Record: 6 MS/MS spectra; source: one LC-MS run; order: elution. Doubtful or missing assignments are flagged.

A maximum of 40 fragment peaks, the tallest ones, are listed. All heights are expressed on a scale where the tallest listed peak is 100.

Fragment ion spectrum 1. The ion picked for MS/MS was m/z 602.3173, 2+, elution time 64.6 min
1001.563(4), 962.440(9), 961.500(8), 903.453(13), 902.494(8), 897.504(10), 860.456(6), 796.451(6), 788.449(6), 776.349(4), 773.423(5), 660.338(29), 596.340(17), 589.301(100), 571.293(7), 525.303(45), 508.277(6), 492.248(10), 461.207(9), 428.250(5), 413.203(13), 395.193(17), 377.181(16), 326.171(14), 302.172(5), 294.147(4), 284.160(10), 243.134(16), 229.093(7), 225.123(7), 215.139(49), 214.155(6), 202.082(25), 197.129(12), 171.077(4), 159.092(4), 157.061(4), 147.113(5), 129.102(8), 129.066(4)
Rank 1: EITSNNDIGIK, probability 0.80
Explained peaks:
- y1-H2O+, 129.102
- y1+, 147.113
- a2+, 215.139
- b2-H2O+, 225.123
- b2+, 243.134
- ITS-H2O internal, 284.160
- ITS internal, 302.172
- b3-H2O+, 326.171
- b4-H2O+, 413.203
- y7+, 773.423
- y8+, 860.456
- y9+, 961.500

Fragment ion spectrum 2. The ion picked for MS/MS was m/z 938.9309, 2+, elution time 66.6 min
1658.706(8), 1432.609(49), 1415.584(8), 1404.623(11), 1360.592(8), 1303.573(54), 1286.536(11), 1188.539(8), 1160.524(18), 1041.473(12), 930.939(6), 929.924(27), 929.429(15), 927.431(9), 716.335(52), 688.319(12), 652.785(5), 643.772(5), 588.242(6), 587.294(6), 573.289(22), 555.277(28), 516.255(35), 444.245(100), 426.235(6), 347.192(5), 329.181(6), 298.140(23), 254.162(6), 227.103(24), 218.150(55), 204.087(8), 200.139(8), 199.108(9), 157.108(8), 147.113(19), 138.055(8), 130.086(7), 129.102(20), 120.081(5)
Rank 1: RPFDAEPNNFDEPEAK as its M+1 isotope, probability 0.99
Formula: C82H118N22O29 | Calculated mass: 1874.8435 Da | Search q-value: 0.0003 | Stretches of unproven order: R1-P2, F3-D4, P7-N8
Explained peaks:
- imm F, 120.081
- y1-H2O+, 129.102
- y1-NH3+, 130.086
- y1+, 147.113
- EP-CO internal, 199.108
- y2-H2O+, 200.139
- y2+, 218.150
- EP internal, 227.103
- b2+, 254.162
- AEP internal, 298.140
- y3-H2O+, 329.181
- y3+, 347.192
- y4-H2O+, 426.235
- y4+, 444.245
- b4+, 516.255
- y5-H2O+, 555.277
- y5+, 573.289
- b5+, 587.294
- PNNFD internal, 588.242
- b11-NH3++, 643.772
- y6+, 688.319
- b6+, 716.335
- b8+, 927.431
- parent-H2O++, 929.429
- parent-NH3++, 929.924
- b9+, 1041.473
- y10+, 1160.524
- b10+, 1188.539
- b11-NH3+, 1286.536
- b11+, 1303.573
- y12+, 1360.592
- a12+, 1404.623
- b12-NH3+, 1415.584
- b12+, 1432.609
- b14+, 1658.706

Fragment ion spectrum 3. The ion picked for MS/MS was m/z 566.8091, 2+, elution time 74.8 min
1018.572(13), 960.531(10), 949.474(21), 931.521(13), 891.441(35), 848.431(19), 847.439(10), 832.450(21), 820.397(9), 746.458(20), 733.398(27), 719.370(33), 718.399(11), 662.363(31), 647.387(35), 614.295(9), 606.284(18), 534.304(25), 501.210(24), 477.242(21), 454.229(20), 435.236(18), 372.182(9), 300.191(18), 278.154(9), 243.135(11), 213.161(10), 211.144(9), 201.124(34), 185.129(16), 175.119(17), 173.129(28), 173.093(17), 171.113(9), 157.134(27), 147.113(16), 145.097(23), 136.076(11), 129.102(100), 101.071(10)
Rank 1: TALEEEIISK, probability 0.85
Formula: C49H85N11O19 | Calculated mass: 1131.6023 Da | Mass error: +1.2 ppm | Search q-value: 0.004 | Stretches of unproven order: T1-A2, E5-S9
Explained peaks:
- y1-H2O+, 129.102
- a2+, 145.097
- y1+, 147.113
- b2+, 173.093
- y6+, 718.399
- y7+, 847.439
- y8+, 960.531

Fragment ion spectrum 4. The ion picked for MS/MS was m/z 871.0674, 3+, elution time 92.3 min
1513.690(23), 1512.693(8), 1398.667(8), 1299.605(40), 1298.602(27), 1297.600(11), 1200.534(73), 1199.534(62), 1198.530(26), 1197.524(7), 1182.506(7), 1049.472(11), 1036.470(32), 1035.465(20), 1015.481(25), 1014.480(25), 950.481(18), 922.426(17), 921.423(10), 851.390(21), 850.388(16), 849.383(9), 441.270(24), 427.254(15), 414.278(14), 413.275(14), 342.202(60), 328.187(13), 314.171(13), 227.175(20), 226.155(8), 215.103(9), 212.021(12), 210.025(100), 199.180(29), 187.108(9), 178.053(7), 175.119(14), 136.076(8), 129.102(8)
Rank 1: MGPGVFVDGC(cam)PTTQIC(cam)VEEC(cam)PKK as its M+2 isotope, probability 0.55
Explained peaks:
- y1-H2O+, 129.102
- y8+, 1049.472
- b12-H2O+, 1200.534

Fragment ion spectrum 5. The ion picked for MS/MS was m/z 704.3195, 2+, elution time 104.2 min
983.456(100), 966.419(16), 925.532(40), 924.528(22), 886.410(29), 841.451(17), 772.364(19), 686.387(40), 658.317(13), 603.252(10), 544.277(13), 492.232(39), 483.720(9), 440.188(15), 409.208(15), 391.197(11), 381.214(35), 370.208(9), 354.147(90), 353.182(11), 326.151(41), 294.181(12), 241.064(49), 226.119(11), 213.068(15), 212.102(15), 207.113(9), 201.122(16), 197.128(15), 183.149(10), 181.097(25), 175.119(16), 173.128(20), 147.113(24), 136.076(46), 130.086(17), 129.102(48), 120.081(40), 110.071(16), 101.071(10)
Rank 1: C(pyrocam)PIAPNNNYSFK, probability 0.75
Explained peaks:
- imm F, 120.081
- y1-H2O+, 129.102
- y1-NH3+, 130.086
- imm Y, 136.076
- y1+, 147.113
- PN internal, 212.102
- a2+, 213.068
- b2+, 241.064
- y2+, 294.181
- a3+, 326.151
- b3+, 354.147
- y3+, 381.214
- PNNN internal, 440.188
- y8-NH3++, 483.720
- y8++, 492.232
- y4+, 544.277
- PNNNY internal, 603.252
- y5+, 658.317
- y6+, 772.364
- y7+, 886.410
- y8-NH3+, 966.419
- y8+, 983.456

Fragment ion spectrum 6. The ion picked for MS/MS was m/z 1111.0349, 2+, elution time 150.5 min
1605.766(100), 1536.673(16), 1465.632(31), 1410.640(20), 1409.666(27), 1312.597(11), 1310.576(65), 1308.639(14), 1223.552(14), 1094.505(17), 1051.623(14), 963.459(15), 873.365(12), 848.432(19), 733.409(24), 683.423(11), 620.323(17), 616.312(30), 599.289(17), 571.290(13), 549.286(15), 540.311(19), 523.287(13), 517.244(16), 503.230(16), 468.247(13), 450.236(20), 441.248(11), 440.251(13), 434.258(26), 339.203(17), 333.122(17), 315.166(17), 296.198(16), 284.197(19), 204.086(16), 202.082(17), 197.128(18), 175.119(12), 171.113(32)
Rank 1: VALSNMPVVSET(fo)EDTADSSLK, probability 0.15; alternatively VALSNMPVVSETEDT(fo)ADSSLK, probability 0.15; alternatively VALSNMPVVS(fo)ETEDTADSSLK, probability 0.10
The peaks do not settle the modification site.
Explained peaks for the leading candidate:
- b2+, 171.113
- PV internal, 197.128
- SN internal, 202.082
- b3+, 284.197
- PVV internal, 296.198
- LSN internal, 315.166
- SNM internal, 333.122
- y4+, 434.258
- b5-NH3+, 468.247
- y5+, 549.286
- b6-NH3+, 599.289
- b6+, 616.312
- y6+, 620.323
- y12+, 1310.576
- y15+, 1605.766

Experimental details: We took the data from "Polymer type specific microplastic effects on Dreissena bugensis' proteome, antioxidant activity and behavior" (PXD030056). The sample is from Dreissena rostriformis bugensis. Quagga mussels (Dreissena bugensis) were exposed for nine days to microplastic particles of polyamide, polyethylene terephthalate, polystyrene or polylactic acid, or to ground mussel shell as a natural particle control. Behaviour, antioxidant enzyme activity and the digestive gland proteome were compared between exposure groups. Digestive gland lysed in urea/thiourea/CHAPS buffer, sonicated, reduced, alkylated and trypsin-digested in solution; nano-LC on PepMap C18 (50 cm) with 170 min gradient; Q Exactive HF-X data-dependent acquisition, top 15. Experimental condition: material: digestive gland. Protease used: trypsin. Instrument used: Q Exactive HF-X.